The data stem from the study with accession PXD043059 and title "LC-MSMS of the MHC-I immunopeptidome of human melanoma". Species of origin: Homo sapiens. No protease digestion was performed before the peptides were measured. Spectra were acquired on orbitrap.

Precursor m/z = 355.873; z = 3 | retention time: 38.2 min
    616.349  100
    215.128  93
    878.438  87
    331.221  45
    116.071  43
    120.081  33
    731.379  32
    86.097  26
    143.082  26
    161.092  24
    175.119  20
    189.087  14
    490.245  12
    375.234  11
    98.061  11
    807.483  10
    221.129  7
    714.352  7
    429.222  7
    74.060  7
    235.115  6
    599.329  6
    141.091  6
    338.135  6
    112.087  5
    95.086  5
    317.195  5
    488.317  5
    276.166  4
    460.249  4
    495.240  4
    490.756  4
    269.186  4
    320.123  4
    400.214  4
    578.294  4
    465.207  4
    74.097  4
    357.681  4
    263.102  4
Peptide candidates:
1. HPTEIIVTR - very likely
Calculated monoisotopic mass: 1064.5978 Da; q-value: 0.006; From protein: Hemicentin-1 (HMCN1, Q96RW7); Organism: Homo sapiens
Interpreted peaks: 86.097: imm L/I | 175.119: y1+ | 375.234: y3+ | 74.060: imm T | 235.115: b2+ | 112.087: imm R-NH3 | 488.317: y4+ | 276.166: y2+ | 578.294: b5+ | 465.207: b4+